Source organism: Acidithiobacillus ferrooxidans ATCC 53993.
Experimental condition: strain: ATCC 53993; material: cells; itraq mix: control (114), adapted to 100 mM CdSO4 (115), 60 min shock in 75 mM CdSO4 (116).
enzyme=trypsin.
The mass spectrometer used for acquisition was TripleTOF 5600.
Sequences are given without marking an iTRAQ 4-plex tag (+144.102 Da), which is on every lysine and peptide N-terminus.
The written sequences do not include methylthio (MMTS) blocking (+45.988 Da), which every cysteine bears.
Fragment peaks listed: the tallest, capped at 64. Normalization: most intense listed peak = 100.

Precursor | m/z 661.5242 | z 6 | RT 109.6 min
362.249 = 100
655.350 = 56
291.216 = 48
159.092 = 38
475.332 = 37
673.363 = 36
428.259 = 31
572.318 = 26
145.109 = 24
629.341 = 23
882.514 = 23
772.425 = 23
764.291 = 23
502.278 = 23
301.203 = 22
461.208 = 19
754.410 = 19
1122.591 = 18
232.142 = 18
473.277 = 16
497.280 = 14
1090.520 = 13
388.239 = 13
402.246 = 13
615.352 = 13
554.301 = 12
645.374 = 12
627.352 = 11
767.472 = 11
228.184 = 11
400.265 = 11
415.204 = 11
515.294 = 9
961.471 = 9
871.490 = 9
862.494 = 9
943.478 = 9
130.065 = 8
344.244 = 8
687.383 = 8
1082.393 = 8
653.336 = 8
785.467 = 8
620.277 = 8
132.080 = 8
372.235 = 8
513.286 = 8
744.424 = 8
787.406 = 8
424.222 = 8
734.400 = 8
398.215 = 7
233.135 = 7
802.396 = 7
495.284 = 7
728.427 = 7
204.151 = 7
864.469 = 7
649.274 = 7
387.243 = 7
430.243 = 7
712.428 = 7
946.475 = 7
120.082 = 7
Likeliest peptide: SPVSGTVVSSNDDVAKEPGLINKDPYGSGWIAK (0.90)
Mods: only the fixed ones | Formula: C165[13C]12H283N43[15N]4O55 | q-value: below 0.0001 | Source protein: Glycine cleavage system H protein (gcvH, A0A2W1KMN8) | Position in protein: 78-110 | Species: Acidithiobacillus ferrooxidans | Order not fixed by the main ion series: P2-V3, S9-D24, G27-W30
Fragment assignments: {"y2+": 362.249, "b6-H2O+": 655.350, "y1+": 291.216, "imm W": 159.092, "y3+": 475.332, "b6+": 673.363, "b3+": 428.259, "b5+": 572.318, "whole tag": 145.109, "b7+": 772.425, "a2+": 301.203, "b7-H2O+": 754.410, "y9+": 1122.591, "b1+": 232.142, "b4-H2O+": 497.280, "int(KE)": 402.246, "b5-H2O+": 554.301, "a3+": 400.265, "b4+": 515.294, "b8+": 871.490, "y7+": 862.494, "y2-H2O+": 344.244, "y8++": 513.286}